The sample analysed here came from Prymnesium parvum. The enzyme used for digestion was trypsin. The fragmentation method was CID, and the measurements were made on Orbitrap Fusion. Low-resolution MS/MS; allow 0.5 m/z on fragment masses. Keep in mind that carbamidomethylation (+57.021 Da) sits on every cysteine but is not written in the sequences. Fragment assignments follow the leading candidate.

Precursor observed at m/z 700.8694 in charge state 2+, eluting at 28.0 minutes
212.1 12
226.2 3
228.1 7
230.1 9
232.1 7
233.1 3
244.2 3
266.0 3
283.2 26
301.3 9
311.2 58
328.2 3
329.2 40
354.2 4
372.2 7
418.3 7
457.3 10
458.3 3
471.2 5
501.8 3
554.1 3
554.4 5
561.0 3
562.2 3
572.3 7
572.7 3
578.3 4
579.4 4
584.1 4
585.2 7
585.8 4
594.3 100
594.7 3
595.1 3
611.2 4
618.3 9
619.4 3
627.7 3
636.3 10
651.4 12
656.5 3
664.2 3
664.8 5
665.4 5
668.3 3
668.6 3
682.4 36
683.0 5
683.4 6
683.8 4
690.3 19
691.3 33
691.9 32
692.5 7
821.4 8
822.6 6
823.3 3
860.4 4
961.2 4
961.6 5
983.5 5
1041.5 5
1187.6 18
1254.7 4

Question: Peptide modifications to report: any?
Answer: Nope.

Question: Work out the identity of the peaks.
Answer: y11++ at 594.3; b3 at 311.2; precursor-H2O++ at 691.9; a3 at 283.2; y11 at 1187.6; y12++ at 651.4; y6 at 618.3; y4 at 418.3; b9 at 983.5; y9 at 961.6; b12 at 1254.7; y8 at 860.4; y6 M+1 at 619.4

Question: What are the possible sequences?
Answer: VNPETNKAESALK
ID confidence: 99%

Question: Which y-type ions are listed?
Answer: y4, y6, y8, y9, y11 and y12.

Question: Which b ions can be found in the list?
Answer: b3, b9 and b12.

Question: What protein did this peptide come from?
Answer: Uncharacterized protein (AB1Y20_013836, A0AB34IE32), residues 142 to 154.